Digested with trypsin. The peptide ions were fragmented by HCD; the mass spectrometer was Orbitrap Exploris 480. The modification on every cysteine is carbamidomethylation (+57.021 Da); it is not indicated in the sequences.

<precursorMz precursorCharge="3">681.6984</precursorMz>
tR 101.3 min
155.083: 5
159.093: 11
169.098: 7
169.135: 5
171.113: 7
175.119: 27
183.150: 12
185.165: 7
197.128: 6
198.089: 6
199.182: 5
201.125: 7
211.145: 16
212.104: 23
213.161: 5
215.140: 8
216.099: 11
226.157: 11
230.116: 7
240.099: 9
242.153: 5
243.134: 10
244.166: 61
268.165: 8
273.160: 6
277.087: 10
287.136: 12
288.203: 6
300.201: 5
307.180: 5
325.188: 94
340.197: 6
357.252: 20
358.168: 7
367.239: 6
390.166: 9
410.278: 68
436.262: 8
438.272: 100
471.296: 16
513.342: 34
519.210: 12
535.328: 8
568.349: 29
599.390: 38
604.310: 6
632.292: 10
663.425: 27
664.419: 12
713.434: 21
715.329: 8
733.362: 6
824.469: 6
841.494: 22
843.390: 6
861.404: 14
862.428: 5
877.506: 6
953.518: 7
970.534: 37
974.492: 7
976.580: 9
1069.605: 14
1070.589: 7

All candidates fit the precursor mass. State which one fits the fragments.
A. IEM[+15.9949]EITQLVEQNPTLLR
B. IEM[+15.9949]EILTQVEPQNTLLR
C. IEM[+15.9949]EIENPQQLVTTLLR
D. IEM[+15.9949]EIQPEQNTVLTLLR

Selected: A, IEM[+15.9949]EITQLVEQNPTLLR. Matched b and y ions: 14 for A, 10 for B, 6 for C and 6 for D.

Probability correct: 0.99
What each peak is: 175.12: y(1), 215.14: a(2), 243.13: b(2), 288.20: y(2), 300.20: y(5) 2+, 390.17: b(3), 519.21: b(4), 599.39: y(5), 632.29: b(5), 713.43: y(6), 715.33: b(6)-H2O, 824.47: y(7)-NH3, 841.49: y(7), 843.39: b(7)-H2O, 861.40: b(7), 953.52: y(8)-NH3, 970.53: y(8), 974.49: b(8), 1069.61: y(9)